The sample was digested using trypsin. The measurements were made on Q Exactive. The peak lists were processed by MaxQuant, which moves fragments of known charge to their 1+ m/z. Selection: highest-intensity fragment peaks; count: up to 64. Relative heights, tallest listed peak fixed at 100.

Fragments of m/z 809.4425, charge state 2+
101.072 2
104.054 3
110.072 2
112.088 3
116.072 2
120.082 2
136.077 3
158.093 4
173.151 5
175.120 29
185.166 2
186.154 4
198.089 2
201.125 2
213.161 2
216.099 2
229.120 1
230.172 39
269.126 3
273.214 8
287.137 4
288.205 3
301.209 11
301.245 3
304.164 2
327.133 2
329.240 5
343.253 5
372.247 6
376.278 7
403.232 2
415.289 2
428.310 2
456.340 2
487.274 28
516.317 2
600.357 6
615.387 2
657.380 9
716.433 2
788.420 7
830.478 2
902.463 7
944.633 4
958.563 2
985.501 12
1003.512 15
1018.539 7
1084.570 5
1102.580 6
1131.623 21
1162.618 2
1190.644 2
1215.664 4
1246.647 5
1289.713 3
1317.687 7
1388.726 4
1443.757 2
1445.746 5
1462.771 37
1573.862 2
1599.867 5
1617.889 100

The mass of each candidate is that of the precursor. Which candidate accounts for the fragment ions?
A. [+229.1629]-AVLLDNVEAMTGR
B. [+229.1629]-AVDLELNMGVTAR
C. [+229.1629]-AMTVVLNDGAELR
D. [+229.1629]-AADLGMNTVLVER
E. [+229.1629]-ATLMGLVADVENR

D, sequence [+229.1629]-AADLGMNTVLVER. b and y ions matched: 4 for A, 4 for B, 6 for C, 21 for D and 4 for E.

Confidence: near certain
Ion assignments:
mz,ion
104.054,Imm-M
112.088,Imm-R-17
158.093,y1-17
175.120,y1
185.166,int(VL-28)
198.089,int(NT-18)
201.125,int(TV)
213.161,int(VL)
216.099,int(NT)
229.120,int(DL)
230.172,intact tag
273.214,a1
287.137,y2-17
301.209,b1
304.164,y2
372.247,b2
403.232,y3
487.274,b3
516.317,y4
600.357,b4
615.387,y5
657.380,b5
716.433,y6
788.420,b6
830.478,y7
902.463,b7
985.501,b8-18
1003.512,b8
1018.539,y9
1084.570,b9-18
1102.580,b9
1131.623,y10
1215.664,b10
1246.647,y11
1317.687,y12
1617.889,prec